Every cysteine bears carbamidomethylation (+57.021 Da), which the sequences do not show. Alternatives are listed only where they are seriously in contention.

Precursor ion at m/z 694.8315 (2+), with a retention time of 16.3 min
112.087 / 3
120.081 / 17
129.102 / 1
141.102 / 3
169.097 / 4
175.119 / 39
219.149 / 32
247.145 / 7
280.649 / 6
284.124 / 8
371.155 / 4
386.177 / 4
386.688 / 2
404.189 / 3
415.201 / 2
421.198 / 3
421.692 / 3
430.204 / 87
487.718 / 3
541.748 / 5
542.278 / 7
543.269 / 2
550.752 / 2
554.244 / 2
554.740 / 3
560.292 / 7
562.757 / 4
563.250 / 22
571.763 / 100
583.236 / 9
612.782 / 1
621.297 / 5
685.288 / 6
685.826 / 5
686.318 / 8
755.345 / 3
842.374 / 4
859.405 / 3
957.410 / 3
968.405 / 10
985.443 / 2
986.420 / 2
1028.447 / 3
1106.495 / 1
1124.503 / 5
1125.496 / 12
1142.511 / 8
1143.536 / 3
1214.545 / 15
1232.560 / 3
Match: FVPADSPDRNDR
Probability: 0.99
Mods: none
Formula: C58H89N19O21
Explained intensity: 90%
Bonds covered: 8 of 11
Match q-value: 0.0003
From protein: 6-phosphogluconolactonase (devB, Q0RH15)
Location: 78-89
Peak labels: immonium R-NH3 at 112.087, immonium F at 120.081, int(PA-CO) at 141.102, int(PA) at 169.097, y1 at 175.119, a2 at 219.149, b2 at 247.145, int(PAD) at 284.124, int(PADS) at 371.155, y3-H2O at 386.177, y6^2 at 386.688, y3 at 404.189, y7-H2O^2 at 421.198, y7-NH3^2 at 421.692, y7^2 at 430.204, y8^2 at 487.718, b10-NH3^2 at 541.748, y4-H2O at 542.278, y4 at 560.292, y10-H2O^2 at 562.757, y10-NH3^2 at 563.250, y10^2 at 571.763, int(PADSPD) at 583.236, y11-NH3^2 at 612.782, y11^2 at 621.297, parent-H2O^2 at 685.826, parent-NH3^2 at 686.318, y6-NH3 at 755.345, y7-NH3 at 842.374, y7 at 859.405, y8-NH3 at 957.410, y9-NH3 at 1028.447, y10-H2O at 1124.503, y10-NH3 at 1125.496, y10 at 1142.511, b11 at 1214.545

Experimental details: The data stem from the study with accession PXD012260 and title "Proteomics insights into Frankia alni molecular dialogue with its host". The sample derives from Frankia alni ACN14a. Sample details: strain: ACN14a. Proteins were cut into peptides with trypsin. Instrument used: Q Exactive.